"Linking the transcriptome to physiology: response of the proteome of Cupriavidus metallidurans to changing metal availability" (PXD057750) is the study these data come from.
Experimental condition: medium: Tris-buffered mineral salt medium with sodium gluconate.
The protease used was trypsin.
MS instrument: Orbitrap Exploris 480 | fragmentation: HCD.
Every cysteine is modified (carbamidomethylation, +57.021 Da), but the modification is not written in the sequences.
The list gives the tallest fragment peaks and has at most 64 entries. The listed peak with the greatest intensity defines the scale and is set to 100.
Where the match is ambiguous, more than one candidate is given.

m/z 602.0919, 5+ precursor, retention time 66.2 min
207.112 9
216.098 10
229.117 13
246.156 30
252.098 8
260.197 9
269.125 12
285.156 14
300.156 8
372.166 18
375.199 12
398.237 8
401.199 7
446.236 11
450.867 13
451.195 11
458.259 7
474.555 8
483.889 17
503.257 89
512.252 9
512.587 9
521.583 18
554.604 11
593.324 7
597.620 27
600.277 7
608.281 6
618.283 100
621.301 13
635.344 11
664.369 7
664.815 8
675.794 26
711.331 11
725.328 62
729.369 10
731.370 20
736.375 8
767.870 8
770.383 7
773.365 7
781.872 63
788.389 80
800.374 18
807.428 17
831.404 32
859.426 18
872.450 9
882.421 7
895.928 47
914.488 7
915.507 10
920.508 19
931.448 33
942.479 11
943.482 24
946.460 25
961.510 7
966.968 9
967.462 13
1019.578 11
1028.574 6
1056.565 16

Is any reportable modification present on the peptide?
No, nothing to report.

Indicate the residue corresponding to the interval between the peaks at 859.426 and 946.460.
Gap 87.034: serine (S), residue mass 87.032.

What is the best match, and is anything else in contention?
AYHGAGKDPSNHDVIVEAAQSAGLDGAEAR (confidence 99%)

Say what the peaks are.
618.283 y6+ | 503.257 y5+ | 788.389 y8+ | 781.872 b15++ | 725.328 b14++ | 895.928 b17++ | 931.448 b18++ | 831.404 b16++ | 246.156 y2+ | 597.620 b17+++ | 675.794 b13++ | 946.460 y10+ | 731.370 y7+ | 859.426 y9+ | 372.166 b3+ | 521.583 b15+++ | 800.374 b8+ | 483.889 b14+++ | 229.117 b7+++ | 967.462 b19++ isotope | 450.867 b13+++ | 621.301 b18+++ | 375.199 y3+ | 554.604 b16+++ | 446.236 y4+ | 216.098 internal QS | 966.968 b19++ | 207.112 a2+ | 300.156 internal VEA | 770.383 y8-H2O+ | 773.365 b15-NH3++ | 600.277 y6-H2O+
Likely also present: GQVLATPDIYK (2+), giving 285.156 b3+ | 398.237 b4+ | 635.344 y5+ | 807.428 y7+ | 920.508 y8+ | 1019.578 y9+